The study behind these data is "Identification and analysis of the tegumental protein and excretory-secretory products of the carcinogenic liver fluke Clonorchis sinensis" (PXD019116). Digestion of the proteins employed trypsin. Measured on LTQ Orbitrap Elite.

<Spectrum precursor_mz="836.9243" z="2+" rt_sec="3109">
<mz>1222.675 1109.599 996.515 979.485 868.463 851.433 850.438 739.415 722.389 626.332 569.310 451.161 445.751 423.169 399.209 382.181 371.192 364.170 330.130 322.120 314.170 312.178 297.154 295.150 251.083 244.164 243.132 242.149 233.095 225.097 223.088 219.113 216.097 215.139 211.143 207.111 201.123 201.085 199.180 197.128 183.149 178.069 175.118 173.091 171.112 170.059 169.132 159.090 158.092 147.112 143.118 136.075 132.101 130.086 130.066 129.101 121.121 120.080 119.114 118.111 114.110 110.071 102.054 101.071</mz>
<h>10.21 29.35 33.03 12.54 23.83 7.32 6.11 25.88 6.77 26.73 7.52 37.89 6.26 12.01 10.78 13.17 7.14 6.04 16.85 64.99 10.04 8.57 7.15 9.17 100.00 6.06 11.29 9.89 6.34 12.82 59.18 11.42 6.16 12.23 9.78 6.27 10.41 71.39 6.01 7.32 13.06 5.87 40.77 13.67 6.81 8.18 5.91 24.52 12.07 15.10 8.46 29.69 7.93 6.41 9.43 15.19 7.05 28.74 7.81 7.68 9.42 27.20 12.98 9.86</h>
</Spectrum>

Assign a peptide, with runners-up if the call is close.
CFAEIIQELGGISHR
How sure: 99%

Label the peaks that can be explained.
| m/z | ion |
|---|---|
| 175.118 | y1 |
| 312.178 | y2 |
| 399.209 | y3 |
| 569.310 | y5 |
| 626.332 | y6 |
| 739.415 | y7 |
| 868.463 | y8 |
| 996.515 | y9 |
| 1109.599 | y10 |
| 1222.675 | y11 |
| 251.083 | b2 |
| 322.120 | b3 |
| 451.161 | b4 |
| 158.092 | y1-NH3 |
| 295.150 | y2-NH3 |
| 382.181 | y3-NH3 |
| 722.389 | y7-NH3 |
| 850.438 | y8-H2O |
| 851.433 | y8-NH3 |
| 979.485 | y9-NH3 |
| 223.088 | a2 |
| 423.169 | a4 |
| 143.118 | LG-CO internal |
| 171.112 | LG internal |
| 173.091 | AE-CO internal |
| 201.085 | AE internal |
| 201.123 | IS internal |
| 215.139 | EI-CO internal |
| 219.113 | FA internal |
| 225.097 | SH internal |
| 242.149 | IQ internal |
| 243.132 | EI internal |
| 314.170 | AEI internal |
| 371.192 | IQE internal |
| 101.071 | Imm-Q |
| 102.054 | Imm-E |
| 110.071 | Imm-H |
| 120.080 | Imm-F |

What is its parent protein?
Putative cys1 protein (CLF_106687, G7YFI6, Clonorchis sinensis), residues 1510 to 1524; it is shared, with other genes numbering 1.

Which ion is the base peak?
m/z 251.083 is labelled b2, which refers to the first 2 residues (CF), charge 1+.